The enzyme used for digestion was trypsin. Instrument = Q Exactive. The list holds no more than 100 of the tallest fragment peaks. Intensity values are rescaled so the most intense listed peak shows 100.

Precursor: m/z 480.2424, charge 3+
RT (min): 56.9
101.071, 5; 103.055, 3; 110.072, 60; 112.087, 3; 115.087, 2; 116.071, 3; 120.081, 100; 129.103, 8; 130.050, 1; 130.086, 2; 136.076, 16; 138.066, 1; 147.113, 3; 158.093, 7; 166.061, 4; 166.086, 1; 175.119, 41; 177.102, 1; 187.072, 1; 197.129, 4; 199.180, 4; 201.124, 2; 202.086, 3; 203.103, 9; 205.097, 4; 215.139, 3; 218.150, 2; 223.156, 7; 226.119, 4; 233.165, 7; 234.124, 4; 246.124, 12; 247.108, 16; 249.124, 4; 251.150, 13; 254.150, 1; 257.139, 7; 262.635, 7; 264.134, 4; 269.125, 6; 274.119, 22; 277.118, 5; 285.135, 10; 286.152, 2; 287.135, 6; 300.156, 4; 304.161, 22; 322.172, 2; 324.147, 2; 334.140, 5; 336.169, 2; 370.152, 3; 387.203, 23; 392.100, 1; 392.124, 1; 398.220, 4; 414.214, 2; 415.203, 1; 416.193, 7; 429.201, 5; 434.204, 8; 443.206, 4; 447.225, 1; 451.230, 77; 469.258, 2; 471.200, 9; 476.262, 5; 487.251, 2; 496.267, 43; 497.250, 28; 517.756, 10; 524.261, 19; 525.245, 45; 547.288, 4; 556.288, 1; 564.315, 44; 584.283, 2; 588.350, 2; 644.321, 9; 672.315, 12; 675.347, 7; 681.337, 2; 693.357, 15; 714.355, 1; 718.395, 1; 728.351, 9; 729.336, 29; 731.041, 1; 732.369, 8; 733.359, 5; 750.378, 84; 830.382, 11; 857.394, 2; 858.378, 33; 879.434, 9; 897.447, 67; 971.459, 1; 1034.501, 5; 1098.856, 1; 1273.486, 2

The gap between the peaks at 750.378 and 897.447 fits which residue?
It works out to 147.069, which fits phenylalanine (F) (residue mass 147.068).

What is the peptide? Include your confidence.
QYLHFGELFER, probability 99%

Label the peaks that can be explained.
a1 at 101.071, H immonium at 110.072, R-NH3 immonium at 112.087, F immonium at 120.081, Y immonium at 136.076, y1-NH3 at 158.093, y1 at 175.119, int(FG-CO) at 177.102, int(GE) at 187.072, int(FG) at 205.097, int(LH-CO) at 223.156, y3(2+) at 226.119, int(FE-CO) at 249.124, int(LH) at 251.150, int(HF-CO) at 257.139, b4-H2O(2+) at 262.635, a2 at 264.134, b2-H2O at 274.119, int(FE) at 277.118, int(HF) at 285.135, y2-H2O at 286.152, y2-NH3 at 287.135, int(GEL) at 300.156, y2 at 304.161, int(FGE) at 334.140, b5-H2O(2+) at 336.169, b3-H2O at 387.203, int(LHF) at 398.220, int(YLH) at 414.214, b7-H2O(2+) at 429.201, y3-NH3 at 434.204, int(FGEL) at 447.225, y3 at 451.230, int(HFGE) at 471.200, y8(2+) at 517.756, b4-H2O at 524.261, b4-NH3 at 525.245, y4-NH3 at 547.288, y4 at 564.315, b5-NH3 at 672.315, y5-H2O at 675.347, y5 at 693.357, b6-H2O at 728.351, b6-NH3 at 729.336, y6-H2O at 732.369, y6-NH3 at 733.359, y6 at 750.378, b7-H2O at 857.394, b7-NH3 at 858.378, y7-H2O at 879.434, y7 at 897.447, b8-NH3 at 971.459, y8 at 1034.501

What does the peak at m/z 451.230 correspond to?
The m/z 451.230 peak is y3, meaning the last 3 residues (FER), charge 1+.

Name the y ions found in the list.
y1, y2, y3, y4, y5, y6, y7 and y8.